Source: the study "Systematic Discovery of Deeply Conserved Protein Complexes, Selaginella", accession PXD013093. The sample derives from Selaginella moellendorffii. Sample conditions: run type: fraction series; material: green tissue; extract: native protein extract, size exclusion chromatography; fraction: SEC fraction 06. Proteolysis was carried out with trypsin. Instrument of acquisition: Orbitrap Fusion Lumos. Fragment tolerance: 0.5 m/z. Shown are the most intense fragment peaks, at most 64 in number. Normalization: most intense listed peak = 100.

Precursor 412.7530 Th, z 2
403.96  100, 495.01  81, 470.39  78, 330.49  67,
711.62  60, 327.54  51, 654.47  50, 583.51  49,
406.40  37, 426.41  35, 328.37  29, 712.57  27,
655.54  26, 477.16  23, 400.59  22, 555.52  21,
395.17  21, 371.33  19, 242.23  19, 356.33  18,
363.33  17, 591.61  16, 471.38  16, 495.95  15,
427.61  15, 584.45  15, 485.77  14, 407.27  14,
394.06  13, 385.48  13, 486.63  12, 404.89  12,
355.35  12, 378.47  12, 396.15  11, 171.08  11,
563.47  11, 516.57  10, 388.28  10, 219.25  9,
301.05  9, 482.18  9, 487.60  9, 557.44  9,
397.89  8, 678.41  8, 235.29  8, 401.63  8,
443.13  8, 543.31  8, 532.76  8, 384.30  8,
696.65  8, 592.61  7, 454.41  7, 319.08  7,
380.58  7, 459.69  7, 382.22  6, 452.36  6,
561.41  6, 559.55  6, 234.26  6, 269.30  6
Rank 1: LGAIVHSK
Certainty: high
Alternatives: n/a
Elemental formula: C37H65N11O10
Error: -0.2 ppm
Explained intensity: 43%
Backbone bonds with an ion: 7 of 7
Precursor neutral mass: 823.491 Da
Matched peaks:
403.96  100 <p-H2O++>, 495.01  81 <?>, 470.39  78 <y4+>, 330.49  67 <?>,
711.62  60 <y7+>, 327.54  51 <?>, 654.47  50 <y6+>, 583.51  49 <y5+>,
406.40  37 <?>, 426.41  35 <?>, 328.37  29 <?>, 712.57  27 <y7+ iso1>,
655.54  26 <y6+ iso1>, 477.16  23 <?>, 400.59  22 <?>, 555.52  21 <?>,
395.17  21 <?>, 371.33  19 <y3+>, 242.23  19 <b3+>, 356.33  18 <y7++>,
363.33  17 <?>, 591.61  16 <b6+>, 471.38  16 <y4+ iso1>, 495.95  15 <?>,
427.61  15 <?>, 584.45  15 <y5+ iso1>, 485.77  14 <?>, 407.27  14 <?>,
394.06  13 <?>, 385.48  13 <?>, 486.63  12 <?>, 404.89  12 <?>,
355.35  12 <b4+>, 378.47  12 <?>, 396.15  11 <?>, 171.08  11 <b2+>,
563.47  11 <?>, 516.57  10 <?>, 388.28  10 <?>, 219.25  9 <?>,
301.05  9 <?>, 482.18  9 <?>, 487.60  9 <?>, 557.44  9 <?>,
397.89  8 <?>, 678.41  8 <b7+>, 235.29  8 <?>, 401.63  8 <?>,
443.13  8 <?>, 543.31  8 <?>, 532.76  8 <?>, 384.30  8 <?>,
696.65  8 <?>, 592.61  7 <b6+ iso1>, 454.41  7 <b5+>, 319.08  7 <?>,
380.58  7 <?>, 459.69  7 <?>, 382.22  6 <?>, 452.36  6 <y4-H2O+>,
561.41  6 <?>, 559.55  6 <?>, 234.26  6 <y2+>, 269.30  6 <?>